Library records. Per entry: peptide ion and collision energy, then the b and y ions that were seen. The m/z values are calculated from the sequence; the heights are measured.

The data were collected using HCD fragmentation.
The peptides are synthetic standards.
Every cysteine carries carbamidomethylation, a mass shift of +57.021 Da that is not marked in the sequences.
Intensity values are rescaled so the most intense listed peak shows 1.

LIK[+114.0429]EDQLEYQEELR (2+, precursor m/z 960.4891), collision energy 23
175.119,0.05 "y1"
227.175,0.03 "b2"
288.203,0.07 "y2"
417.246,0.06 "y3"
469.313,0.21 "b3"
546.288,0.09 "y4"
598.356,0.09 "b4"
674.347,0.12 "y5"
713.383,0.10 "b5"
837.410,0.25 "y6"
841.441,0.06 "b6"
847.405,1.00 "y12^2+"
903.947,0.13 "y13^2+"
954.525,0.15 "b7"
966.453,0.24 "y7"
1079.537,0.16 "y8"
1083.568,0.13 "b8"
1207.595,0.14 "y9"
1246.631,0.07 "b9"
1322.622,0.20 "y10"
1374.690,0.04 "b10"
1451.665,0.28 "y11"
1632.775,0.03 "b12"
1693.803,0.03 "y12"

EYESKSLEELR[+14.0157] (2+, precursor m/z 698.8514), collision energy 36
189.135,0.55 "y1"
293.113,0.20 "b2"
302.219,0.30 "y2"
422.156,0.04 "b3"
431.261,0.08 "y3"
444.761,0.08 "y7^2+"
488.277,0.07 "y8^2+"
552.798,0.03 "y9^2+"
560.304,0.22 "y4"
634.330,0.12 "y10^2+"
673.388,0.28 "y5"
760.420,1.00 "y6"
888.515,0.27 "y7"
975.547,0.49 "y8"
1104.589,0.27 "y9"

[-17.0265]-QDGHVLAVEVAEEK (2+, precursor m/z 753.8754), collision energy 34
147.113,0.15 "y1"
276.155,0.20 "y2"
402.211,0.01 "y7^2+"
405.198,0.10 "y3"
421.147,1.00 "b4"
466.727,0.02 "b9^2+"
476.235,0.24 "y4"
516.261,0.02 "b10^2+"
520.215,0.57 "b5"
575.304,0.12 "y5"
612.335,0.01 "y11^2+"
633.299,0.33 "b6"
704.346,0.39 "y6"
803.415,0.23 "y7"
874.452,0.18 "y8"
932.447,0.23 "b9"
987.536,0.22 "y9"
1031.516,0.07 "b10"
1086.604,0.08 "y10"
1102.553,0.04 "b11"
1231.595,0.02 "b12"

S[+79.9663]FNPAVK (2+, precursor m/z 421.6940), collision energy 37
147.113,0.41 "y1"
207.639,0.03 "y4^2+"
246.181,0.50 "y2"
315.074,0.02 "b2"
317.218,0.24 "y3"
414.271,1.00 "y4"
528.314,0.38 "y5"
675.382,0.03 "y6"

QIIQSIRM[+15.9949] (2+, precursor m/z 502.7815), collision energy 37
166.053,1.00 "y1"
242.150,0.40 "b2"
322.154,0.16 "y2"
355.234,0.05 "b3"
382.210,0.03 "y6^2+"
420.259,0.10 "b7^2+"
435.238,0.13 "y3"
522.270,0.68 "y4"
650.329,0.68 "y5"
763.413,0.54 "y6"

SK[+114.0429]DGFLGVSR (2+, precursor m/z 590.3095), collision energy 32
175.119,0.04 "y1"
262.151,0.10 "y2"
330.177,0.08 "b2"
361.219,0.02 "y3"
418.241,0.21 "y4"
445.204,0.07 "b3"
531.325,0.17 "y5"
546.793,0.05 "y9^2+"
649.294,0.02 "b5"
678.393,0.08 "y6"
735.415,0.43 "y7"
762.378,0.02 "b6"
819.400,0.01 "b7"
850.442,1.00 "y8"
918.468,0.02 "b8"

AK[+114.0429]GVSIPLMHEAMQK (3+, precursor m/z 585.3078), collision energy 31
147.113,0.22 "y1"
314.182,0.23 "b2"
371.204,0.06 "b3"
372.179,0.15 "y6^2+"
406.212,0.07 "y3"
437.699,0.13 "y7^2+"
542.768,1.00 "y9^2+"
557.304,0.11 "b5"
599.310,0.09 "y10^2+"
606.292,0.15 "y5"
639.337,0.07 "b11^2+"
642.826,0.25 "y11^2+"
670.388,0.33 "b6"
674.856,0.09 "b12^2+"
692.360,0.09 "y12^2+"
720.871,0.55 "y13^2+"
743.350,0.29 "y6"
874.391,0.15 "y7"
987.475,0.12 "y8"
1084.528,0.81 "y9"

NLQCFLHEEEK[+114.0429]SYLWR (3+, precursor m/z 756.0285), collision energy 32
175.119,0.26 "y1"
228.134,0.36 "b2"
356.193,0.17 "b3"
361.198,0.25 "y2"
474.282,0.21 "y3"
637.346,0.31 "y4"
677.325,0.04 "y9^2+"
724.378,0.60 "y5"
745.855,0.65 "y10^2+"
802.397,0.21 "y11^2+"
875.931,0.26 "y12^2+"
955.946,1.00 "y13^2+"
966.516,0.33 "y6"
1019.976,0.41 "y14^2+"
1095.558,0.24 "y7"
1224.601,0.41 "y8"
1353.643,0.46 "y9"
1490.702,0.32 "y10"
1603.786,0.07 "y11"

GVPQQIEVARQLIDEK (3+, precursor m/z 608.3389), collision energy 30
147.113,0.14 "y1"
157.097,0.11 "b2"
276.155,0.34 "y2"
391.182,0.05 "y3"
486.777,0.05 "y8^2+"
536.311,0.05 "y9^2+"
600.833,0.07 "y10^2+"
657.375,0.16 "y11^2+"
721.404,0.52 "y12^2+"
785.433,0.30 "y13^2+"
833.960,1.00 "y14^2+"
972.547,0.05 "y8"

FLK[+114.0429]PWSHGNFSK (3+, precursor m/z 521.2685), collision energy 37
147.113,0.82 "y1"
234.145,0.30 "y2"
261.160,0.46 "b2"
345.172,0.14 "y6^2+"
381.213,0.16 "y3"
481.728,0.15 "y8^2+"
495.256,0.09 "y4"
503.298,0.70 "b3"
530.254,0.68 "y9^2+"
552.278,0.72 "y5"
651.323,0.19 "y10^2+"
689.337,0.57 "y6"
776.369,0.80 "y7"
962.448,0.46 "y8"
1059.501,1.00 "y9"

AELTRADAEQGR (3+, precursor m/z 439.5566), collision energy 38
175.119,0.38 "y1"
201.087,0.27 "b2"
232.140,0.09 "y2"
360.199,0.27 "y3"
451.726,0.05 "y8^2+"
489.242,0.09 "y4"
502.249,0.33 "y9^2+"
543.265,0.02 "b10^2+"
558.791,1.00 "y10^2+"
560.279,0.35 "y5"
571.320,0.02 "b5"
623.313,0.23 "y11^2+"
675.306,0.11 "y6"
746.343,0.24 "y7"
757.384,0.14 "b7"

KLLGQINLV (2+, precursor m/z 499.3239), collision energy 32
118.086,0.38 "y1"
231.170,0.30 "y2"
242.186,0.07 "b2"
270.679,0.08 "b5^2+"
327.221,0.04 "b6^2+"
345.213,0.03 "y3"
355.270,0.25 "b3"
440.784,0.09 "b8^2+"
540.350,0.47 "b5"
653.434,0.43 "b6"
767.477,1.00 "b7"
880.561,0.28 "b8"